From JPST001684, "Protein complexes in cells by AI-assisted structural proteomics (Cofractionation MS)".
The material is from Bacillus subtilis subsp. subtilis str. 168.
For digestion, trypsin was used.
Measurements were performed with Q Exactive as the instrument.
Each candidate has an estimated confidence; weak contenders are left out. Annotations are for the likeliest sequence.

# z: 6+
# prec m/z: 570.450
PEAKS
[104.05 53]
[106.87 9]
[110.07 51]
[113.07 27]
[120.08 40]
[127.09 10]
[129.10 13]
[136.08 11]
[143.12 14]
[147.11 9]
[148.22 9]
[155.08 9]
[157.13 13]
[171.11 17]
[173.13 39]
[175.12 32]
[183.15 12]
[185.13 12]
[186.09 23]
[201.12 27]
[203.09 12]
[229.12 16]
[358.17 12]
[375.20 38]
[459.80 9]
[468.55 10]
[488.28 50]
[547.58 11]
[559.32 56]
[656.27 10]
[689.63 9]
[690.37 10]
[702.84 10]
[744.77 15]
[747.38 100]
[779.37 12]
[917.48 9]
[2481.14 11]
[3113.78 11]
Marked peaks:
imm(M)	104.05
imm(H)	110.07
imm(F)	120.08
internal PG-28	127.09
internal PG	155.08
internal IA-28	157.13
a2	171.11
y1	175.12
internal IA	185.13
internal GQ	186.09
internal AM	203.09
y3-17	358.17
y3	375.20
b14(3+)	468.55
y4	488.28
y5	559.32
y6	690.37
y7	747.38
b16-18(2+)	779.37
y9	917.48
Interpretation: TPGHPEFGHTAGVDATTGPLGQGIAMAVGMAIAER
Conf.: 60%
Precursor neutral mass: 3416.656 Da